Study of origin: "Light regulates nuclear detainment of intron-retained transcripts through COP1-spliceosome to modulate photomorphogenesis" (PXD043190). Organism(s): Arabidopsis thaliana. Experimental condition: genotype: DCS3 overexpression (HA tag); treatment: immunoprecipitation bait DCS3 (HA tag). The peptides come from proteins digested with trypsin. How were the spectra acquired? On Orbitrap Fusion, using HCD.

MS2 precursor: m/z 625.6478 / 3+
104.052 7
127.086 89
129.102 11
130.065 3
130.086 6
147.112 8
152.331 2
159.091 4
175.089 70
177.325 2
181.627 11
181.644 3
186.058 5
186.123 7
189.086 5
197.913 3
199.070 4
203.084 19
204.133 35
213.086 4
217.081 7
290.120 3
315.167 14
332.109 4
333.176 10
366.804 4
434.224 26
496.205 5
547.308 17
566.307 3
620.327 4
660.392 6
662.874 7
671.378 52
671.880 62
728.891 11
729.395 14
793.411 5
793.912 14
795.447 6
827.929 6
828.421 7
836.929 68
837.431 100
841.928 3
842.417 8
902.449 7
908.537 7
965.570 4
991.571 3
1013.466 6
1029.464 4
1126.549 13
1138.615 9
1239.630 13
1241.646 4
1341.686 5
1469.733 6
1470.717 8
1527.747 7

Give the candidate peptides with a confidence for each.
* AMSEDPIREWILTEGK: 99%

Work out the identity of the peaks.
imm(M) (104.052), y(1)-18 (129.102), y(1)-17 (130.086), y(1) (147.112), imm(W) (159.091), a(2) (175.089), y(2)-18 (186.123), SE-28 internal (189.086), SE-18 internal (199.070), b(2) (203.084), y(2) (204.133), DP internal (213.086), SE internal (217.081), y(3)-18 (315.167), SED internal (332.109), y(3) (333.176), y(4) (434.224), y(5) (547.308), y(9)^2 (566.307), y(6) (660.392), y(11)^2 (671.378), y(11)^2 isotope (671.880), y(12)^2 (728.891), y(12)^2 isotope (729.395), y(13)^2 (793.411), PIREWI internal (795.447), y(14)-18^2 (827.929), y(14)-17^2 (828.421), y(14)^2 (836.929), y(14)^2 isotope (837.431), y(15)^2 (902.449), b(9) (1029.464)

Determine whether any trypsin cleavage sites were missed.
Total missed: 1 (after R8).